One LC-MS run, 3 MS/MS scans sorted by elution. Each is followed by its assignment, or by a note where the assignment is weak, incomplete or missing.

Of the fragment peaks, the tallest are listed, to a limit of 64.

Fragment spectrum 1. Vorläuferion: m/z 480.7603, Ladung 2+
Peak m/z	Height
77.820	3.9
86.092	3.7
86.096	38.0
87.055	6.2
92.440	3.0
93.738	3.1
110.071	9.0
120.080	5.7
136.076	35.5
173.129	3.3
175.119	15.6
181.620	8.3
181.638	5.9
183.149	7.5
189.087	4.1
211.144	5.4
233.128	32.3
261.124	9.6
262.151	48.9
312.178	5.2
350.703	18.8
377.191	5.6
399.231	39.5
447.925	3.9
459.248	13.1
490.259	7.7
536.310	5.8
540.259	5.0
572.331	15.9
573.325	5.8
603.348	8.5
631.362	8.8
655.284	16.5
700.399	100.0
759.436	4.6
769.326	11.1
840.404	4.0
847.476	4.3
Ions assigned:
ion	m/z
y1 +R	175.12
y2 +S	262.15
y4 +LD	490.26
y5 +I	603.35
y6 +P	700.40
y6(2+)	350.70
y7(2+) +P	399.23
b2 +YP	261.12
a2	233.13
PI-CO internal	183.15
PI internal	211.14
PPILD internal	536.31
imm(L/I)	86.10
imm(Y)	136.08
Proposed peptide: YPPILDSR 90%
PTMs: none; Residues the ladder does not order: L5-D6

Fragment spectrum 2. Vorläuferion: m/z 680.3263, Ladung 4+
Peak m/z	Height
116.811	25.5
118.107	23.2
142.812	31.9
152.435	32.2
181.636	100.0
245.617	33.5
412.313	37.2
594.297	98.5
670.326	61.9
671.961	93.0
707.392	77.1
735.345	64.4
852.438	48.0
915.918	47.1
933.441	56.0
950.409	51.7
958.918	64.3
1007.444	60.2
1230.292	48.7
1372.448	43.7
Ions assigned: none made
Proposed peptide: no confident match

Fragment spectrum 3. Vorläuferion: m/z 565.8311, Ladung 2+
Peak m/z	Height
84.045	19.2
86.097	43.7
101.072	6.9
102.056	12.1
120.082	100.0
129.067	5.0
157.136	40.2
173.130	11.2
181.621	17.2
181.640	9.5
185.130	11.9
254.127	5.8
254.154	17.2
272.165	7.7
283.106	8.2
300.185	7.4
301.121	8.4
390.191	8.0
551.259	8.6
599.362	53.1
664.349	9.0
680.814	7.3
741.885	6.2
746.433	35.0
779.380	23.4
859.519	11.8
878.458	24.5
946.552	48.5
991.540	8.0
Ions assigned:
ion	m/z
y5	599.36
y5(2+)	300.19
y6 +F	746.43
y7 +L	859.52
y8 +S	946.55
b2 +AI	185.13
b3 +S	272.17
b3-H2O	254.15
a2	157.14
imm(E-H2O)	84.05
imm(L/I)	86.10
imm(E)	102.06
imm(F)	120.08
Proposed peptide: AISLFPEVVR 80%

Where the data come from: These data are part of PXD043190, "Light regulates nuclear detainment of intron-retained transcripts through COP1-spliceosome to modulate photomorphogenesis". Derived from Arabidopsis thaliana. Recorded for this sample: genotype: DCS1 overexpression (YFP tag); treatment: immunoprecipitation bait DCS1 (YFP tag). Digestion of the proteins employed trypsin. Data were collected with HCD fragmentation on Orbitrap Fusion.